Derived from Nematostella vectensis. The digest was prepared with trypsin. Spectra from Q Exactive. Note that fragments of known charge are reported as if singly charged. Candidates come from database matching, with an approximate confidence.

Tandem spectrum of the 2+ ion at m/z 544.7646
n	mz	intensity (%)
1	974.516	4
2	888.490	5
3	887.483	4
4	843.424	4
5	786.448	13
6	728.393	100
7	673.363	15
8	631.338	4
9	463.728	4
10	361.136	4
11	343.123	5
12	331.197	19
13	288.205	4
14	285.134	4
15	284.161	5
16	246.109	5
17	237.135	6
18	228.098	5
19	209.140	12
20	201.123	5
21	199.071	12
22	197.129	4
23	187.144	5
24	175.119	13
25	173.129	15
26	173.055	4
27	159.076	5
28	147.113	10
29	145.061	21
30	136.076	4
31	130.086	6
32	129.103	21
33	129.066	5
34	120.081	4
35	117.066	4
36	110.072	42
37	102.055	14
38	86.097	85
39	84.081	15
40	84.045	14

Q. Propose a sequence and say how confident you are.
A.
* SGTDPEDVIR	99%

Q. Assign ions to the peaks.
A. [(84.045, "immonium E-18"), (86.097, "immonium L/I"), (102.055, "immonium E"), (117.066, "a(2)"), (145.061, "b(2)"), (159.076, "int. GT"), (175.119, "y(1)"), (228.098, "b(3)-18"), (246.109, "b(3)"), (288.205, "y(2)"), (343.123, "b(4)-18"), (361.136, "b(4)"), (463.728, "y(8)-18^2"), (631.338, "y(5)"), (728.393, "y(6)"), (843.424, "y(7)")]

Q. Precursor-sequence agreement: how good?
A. +0.1 ppm, based on a calculated m/z of 544.7646.